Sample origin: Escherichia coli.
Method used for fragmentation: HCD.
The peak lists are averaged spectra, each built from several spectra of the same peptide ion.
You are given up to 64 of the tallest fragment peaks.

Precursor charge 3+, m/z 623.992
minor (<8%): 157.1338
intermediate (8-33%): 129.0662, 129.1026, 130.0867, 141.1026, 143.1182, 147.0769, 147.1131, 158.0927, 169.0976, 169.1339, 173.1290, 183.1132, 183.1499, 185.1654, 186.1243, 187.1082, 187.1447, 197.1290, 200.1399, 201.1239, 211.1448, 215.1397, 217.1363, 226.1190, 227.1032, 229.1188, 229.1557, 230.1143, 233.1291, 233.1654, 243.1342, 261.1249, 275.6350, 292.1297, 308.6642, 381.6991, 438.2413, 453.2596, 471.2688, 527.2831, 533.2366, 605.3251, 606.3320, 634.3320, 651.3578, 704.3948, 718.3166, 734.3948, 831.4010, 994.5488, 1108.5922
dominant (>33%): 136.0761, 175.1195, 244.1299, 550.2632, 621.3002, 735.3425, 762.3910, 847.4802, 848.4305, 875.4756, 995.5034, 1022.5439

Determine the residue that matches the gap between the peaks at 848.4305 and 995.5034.
The match is phenylalanine (F): gap 147.0729, residue mass 147.0684.

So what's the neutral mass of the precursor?
The m/z less the proton mass (1.00728), all multiplied by 3, is 1868.954 Da.

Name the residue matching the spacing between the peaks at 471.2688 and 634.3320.
They sit 163.0632 apart, and that matches tyrosine (Y) (residue mass 163.0633).

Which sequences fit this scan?
RNISYQLFINAPYDR
Chance of being right: 99%
Next best: none found

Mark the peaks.
- y(1), 175.1195
- y(4), 550.2632
- y(4)++, 275.6350
- y(5), 621.3002
- y(6), 735.3425
- y(7), 848.4305
- y(8), 995.5034
- b(4), 471.2688
- b(5), 634.3320
- b(6), 762.3910
- b(6)++, 381.6991
- b(7), 875.4756
- b(7)++, 438.2413
- b(8), 1022.5439
- y(1)-NH3, 158.0927
- y(4)-NH3, 533.2366
- y(6)-NH3, 718.3166
- y(7)-NH3, 831.4010
- b(4)-H2O, 453.2596
- b(5)-H2O++, 308.6642
- a(5), 606.3320
- a(6), 734.3948
- a(7), 847.4802
- a(8), 994.5488
- internal-AP-CO, 141.1026
- internal-AP, 169.0976
- internal-IS-CO, 173.1290
- internal-IS-H2O, 183.1132
- internal-IS, 201.1239
- internal-PY-CO, 233.1291
- internal-PY, 261.1249
- internal-YQ, 292.1297

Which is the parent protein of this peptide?
Intermembrane transport protein PqiB (pqiB, P43671), residues 196 to 210.